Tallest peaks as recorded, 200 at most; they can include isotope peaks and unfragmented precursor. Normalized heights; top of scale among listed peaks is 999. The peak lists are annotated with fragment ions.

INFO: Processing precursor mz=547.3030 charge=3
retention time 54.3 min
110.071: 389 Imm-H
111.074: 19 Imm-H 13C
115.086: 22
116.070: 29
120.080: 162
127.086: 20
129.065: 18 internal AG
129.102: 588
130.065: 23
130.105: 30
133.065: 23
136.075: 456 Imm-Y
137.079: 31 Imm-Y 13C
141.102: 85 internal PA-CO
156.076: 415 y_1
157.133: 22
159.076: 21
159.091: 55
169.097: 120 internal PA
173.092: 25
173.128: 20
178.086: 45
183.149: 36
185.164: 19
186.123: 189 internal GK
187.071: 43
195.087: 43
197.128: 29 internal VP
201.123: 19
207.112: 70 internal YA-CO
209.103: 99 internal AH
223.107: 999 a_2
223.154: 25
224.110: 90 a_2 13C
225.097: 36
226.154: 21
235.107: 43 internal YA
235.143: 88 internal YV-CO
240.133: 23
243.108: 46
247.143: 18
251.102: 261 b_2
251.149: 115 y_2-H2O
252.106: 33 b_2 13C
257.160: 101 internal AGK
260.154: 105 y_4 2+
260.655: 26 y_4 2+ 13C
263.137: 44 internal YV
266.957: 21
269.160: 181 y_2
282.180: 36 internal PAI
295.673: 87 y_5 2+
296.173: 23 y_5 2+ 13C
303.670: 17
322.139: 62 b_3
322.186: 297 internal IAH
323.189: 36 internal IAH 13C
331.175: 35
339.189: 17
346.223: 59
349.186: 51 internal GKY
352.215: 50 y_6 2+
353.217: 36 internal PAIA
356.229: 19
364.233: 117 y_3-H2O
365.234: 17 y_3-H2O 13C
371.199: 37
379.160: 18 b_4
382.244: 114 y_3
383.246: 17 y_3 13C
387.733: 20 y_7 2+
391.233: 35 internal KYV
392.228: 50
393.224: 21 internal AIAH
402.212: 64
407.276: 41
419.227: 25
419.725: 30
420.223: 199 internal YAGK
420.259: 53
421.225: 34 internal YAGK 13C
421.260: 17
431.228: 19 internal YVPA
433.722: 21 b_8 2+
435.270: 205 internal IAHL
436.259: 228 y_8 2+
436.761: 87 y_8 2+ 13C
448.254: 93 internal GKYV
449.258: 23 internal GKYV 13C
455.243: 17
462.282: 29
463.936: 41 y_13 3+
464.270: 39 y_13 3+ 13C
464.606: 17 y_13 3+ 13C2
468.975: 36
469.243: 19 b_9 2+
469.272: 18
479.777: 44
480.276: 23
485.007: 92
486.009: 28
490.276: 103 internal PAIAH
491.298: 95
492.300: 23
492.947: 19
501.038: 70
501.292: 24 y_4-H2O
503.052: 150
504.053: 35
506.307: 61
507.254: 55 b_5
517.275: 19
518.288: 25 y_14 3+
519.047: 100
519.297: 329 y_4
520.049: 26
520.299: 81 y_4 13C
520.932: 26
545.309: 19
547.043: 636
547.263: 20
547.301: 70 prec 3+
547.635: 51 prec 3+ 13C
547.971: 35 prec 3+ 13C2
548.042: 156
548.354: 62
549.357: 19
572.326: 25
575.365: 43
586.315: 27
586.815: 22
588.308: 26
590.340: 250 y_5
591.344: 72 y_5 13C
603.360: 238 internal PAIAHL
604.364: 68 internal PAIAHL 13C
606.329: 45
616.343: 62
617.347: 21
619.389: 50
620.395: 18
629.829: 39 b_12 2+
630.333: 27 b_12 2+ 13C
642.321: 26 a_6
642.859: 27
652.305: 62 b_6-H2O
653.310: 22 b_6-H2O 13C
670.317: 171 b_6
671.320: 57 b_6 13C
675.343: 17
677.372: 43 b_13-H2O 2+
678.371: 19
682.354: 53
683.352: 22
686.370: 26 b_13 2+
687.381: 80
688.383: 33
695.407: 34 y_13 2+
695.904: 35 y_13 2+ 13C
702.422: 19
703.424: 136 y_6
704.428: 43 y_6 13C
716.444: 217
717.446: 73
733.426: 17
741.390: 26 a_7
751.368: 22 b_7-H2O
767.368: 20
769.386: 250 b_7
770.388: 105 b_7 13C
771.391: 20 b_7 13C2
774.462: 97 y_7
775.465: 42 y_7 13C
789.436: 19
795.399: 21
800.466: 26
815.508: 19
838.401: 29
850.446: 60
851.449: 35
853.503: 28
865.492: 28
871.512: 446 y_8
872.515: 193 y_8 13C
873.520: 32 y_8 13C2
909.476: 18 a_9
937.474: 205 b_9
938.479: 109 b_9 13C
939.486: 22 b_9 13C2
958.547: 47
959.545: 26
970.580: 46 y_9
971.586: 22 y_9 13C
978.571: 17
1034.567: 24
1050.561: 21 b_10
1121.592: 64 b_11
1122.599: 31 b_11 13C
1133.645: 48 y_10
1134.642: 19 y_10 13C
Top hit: SYAGKYVPAIAHLIH
P(correct): 0.99
Molecular formula: C78H118N20O19; Calculated monoisotopic mass: 1638.8882 Da; Intensity explained: 67%; Cleavages seen: 14 of 14; From protein: Probable serine carboxypeptidase CPVL (CPVL, Q9H3G5); Taxon: Homo sapiens

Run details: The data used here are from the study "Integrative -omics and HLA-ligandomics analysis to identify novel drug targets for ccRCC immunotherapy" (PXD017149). Species sampled: Homo sapiens. Experimental condition: material: tumor tissue; clinical group: clear cell renal cell carcinoma; extract: HLA class II peptides (Tü39 and L243 immunoprecipitation). No protease was used to prepare these peptides. Fragmentation was carried out by HCD, with LTQ Orbitrap as the instrument.